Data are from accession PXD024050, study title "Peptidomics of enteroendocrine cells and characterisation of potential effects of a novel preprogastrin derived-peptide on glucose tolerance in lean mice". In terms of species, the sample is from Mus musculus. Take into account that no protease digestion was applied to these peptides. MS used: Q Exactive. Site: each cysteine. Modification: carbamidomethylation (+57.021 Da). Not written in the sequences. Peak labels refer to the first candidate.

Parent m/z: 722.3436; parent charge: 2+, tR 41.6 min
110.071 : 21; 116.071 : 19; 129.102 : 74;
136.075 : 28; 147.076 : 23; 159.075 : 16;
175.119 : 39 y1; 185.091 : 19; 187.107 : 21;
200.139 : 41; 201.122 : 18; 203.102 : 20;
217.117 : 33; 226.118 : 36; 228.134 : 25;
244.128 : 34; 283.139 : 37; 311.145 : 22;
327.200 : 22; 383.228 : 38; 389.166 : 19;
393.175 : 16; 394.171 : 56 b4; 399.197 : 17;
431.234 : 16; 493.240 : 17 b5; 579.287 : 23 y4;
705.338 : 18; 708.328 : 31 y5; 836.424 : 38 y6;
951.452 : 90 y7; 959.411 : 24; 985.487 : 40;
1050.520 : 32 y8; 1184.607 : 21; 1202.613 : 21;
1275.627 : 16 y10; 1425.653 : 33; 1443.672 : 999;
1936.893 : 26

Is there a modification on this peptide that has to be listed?
Yes, namely cyclisation to pyroglutamate on the N-terminus.

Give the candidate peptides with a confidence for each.
(-17.03)-QGPQVDKEQFER
Assignment confidence: 0.99
Other candidates: none